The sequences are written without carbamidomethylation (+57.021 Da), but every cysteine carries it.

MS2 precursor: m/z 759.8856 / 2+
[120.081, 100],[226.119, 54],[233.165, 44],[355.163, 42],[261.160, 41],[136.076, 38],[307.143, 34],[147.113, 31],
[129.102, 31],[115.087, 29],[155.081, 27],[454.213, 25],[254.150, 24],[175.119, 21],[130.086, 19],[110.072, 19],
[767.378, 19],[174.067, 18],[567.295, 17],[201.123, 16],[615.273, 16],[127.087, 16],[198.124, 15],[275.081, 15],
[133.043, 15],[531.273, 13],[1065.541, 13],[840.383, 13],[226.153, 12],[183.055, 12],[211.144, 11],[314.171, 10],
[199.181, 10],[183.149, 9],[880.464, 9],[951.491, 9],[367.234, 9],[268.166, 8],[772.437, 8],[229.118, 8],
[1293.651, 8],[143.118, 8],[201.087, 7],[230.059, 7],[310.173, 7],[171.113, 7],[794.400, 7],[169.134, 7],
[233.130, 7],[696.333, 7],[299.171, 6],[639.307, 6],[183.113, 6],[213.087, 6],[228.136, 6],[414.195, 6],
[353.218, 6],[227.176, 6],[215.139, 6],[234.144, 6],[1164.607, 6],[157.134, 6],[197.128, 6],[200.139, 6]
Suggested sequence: PQEVNAIAELFCK, confident, 99%
Modified residues: only the fixed ones
Molecular formula: C67H107N17O21S
Calculated mass: 1517.7548 Da
Precursor error: +1.2 ppm
Share of listed intensity explained: 47%
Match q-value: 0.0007
Order not fixed by the main ion series: P1-Q2, V4-N5
Peaks accounted for:
120.081  imm(F)
226.119  b(2)
355.163  b(3)
307.143  y(2)
147.113  y(1)
129.102  y(1)-H2O
454.213  y(3)
130.086  y(1)-NH3
767.378  y(6)
567.295  y(4)
198.124  a(2)
133.043  imm(C(cam))
1065.541  b(10)
314.171  int(IAE)
880.464  y(7)
951.491  y(8)
1293.651  y(11)
696.333  y(5)
299.171  int(NAI)
639.307  b(6)
414.195  int(EVNA)
1164.607  y(10)

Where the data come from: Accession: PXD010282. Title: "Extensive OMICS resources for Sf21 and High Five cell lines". The study's record names Spodoptera frugiperda and Trichoplusia ni. Sample details: strain: Sf21; material: cells; extract: tryptic peptides, high pH reversed-phase prefractionated; method: MaxQuant Andromeda peak list, HCD FTMS. Digestion of the proteins employed trypsin. Multiply charged fragments may be listed at their singly charged m/z, since the data were charge-deconvoluted.